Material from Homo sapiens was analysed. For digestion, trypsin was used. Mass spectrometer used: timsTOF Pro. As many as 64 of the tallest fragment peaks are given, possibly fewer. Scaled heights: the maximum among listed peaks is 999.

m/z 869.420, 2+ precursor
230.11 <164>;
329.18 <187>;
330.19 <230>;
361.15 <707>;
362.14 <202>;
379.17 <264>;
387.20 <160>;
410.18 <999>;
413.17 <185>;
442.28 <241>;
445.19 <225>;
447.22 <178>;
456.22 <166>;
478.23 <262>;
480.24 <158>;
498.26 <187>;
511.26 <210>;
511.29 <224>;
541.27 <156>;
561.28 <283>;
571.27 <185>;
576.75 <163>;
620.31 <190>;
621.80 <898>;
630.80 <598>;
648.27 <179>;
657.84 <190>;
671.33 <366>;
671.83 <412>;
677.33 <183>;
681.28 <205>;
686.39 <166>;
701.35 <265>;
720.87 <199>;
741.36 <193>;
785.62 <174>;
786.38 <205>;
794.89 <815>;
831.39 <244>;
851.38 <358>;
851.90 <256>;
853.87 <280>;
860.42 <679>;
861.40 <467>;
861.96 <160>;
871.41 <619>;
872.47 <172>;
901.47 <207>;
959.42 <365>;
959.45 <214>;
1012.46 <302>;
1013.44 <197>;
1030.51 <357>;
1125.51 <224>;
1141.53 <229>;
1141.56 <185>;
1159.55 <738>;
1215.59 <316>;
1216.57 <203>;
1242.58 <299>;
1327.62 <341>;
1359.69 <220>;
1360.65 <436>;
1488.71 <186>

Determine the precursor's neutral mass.
1736.825 Da, from (m/z − 1.00728) × 2.

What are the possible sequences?
DSLEKQEESITVQTM 0.99

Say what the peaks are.
- 230.11: int. QT
- 329.18: int. TVQ
- 361.15: y3-H2O
- 362.14: y3-NH3
- 379.17: y3
- 445.19: b4
- 478.23: y4
- 561.28: y5-H2O
- 571.27: b10-H2O^2
- 621.80: b11-H2O^2
- 630.80: b11^2
- 671.33: b12-H2O^2
- 671.83: b12-NH3^2
- 701.35: b6
- 786.38: b14-NH3^2
- 794.89: b14^2
- 860.42: p-H2O^2
- 959.42: b8
- 1141.53: b10-H2O
- 1159.55: b10
- 1242.58: b11-H2O
- 1359.69: b12

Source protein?
Secernin-1 (SCRN1, Q12765), residues 240 to 254.